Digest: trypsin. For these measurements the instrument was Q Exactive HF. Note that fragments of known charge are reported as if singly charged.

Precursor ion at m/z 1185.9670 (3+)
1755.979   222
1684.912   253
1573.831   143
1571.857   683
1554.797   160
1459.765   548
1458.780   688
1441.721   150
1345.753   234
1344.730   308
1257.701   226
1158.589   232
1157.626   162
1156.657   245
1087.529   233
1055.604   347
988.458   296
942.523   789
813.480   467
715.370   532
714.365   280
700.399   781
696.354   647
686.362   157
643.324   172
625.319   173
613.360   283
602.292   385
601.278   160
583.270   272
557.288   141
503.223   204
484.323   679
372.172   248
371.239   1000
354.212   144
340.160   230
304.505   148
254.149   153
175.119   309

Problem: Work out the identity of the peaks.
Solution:
175.119	y1 +R
371.239	y3 +PV
484.323	y4 +L
613.360	y5 +E
700.399	y6 +S
813.480	y7 +I
942.523	y8 +E
1055.604	y9 +I
1156.657	y10 +T
1257.701	y11 +T
1344.730	y12 +S
1458.780	y13 +N
1571.857	y14 +L
1755.979	y16 +AI
643.324	b6
714.365	b7 +A
354.212	y3-NH3
254.149	b3-H2O
625.319	b6-H2O
696.354	b7-H2O
340.160	int. PNQ
503.223	int. PNQY
602.292	int. PNQYV
715.370	int. PNQYVI

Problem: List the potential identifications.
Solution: GTIEELAPNQYVISGEVAILNSTTIEISELPVR, almost certain

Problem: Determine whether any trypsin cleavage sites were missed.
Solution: No.

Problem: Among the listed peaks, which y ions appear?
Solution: y1, y3, y4, y5, y6, y7, y8, y9, y10, y11, y12, y13, y14 and y16.

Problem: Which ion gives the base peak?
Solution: m/z: 371.239 | Ion: y3 | Description: the last 3 residues (PVR), charge 1+

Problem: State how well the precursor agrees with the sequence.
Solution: Referenced to the computed m/z of 1185.9646, the error is +2.0 ppm.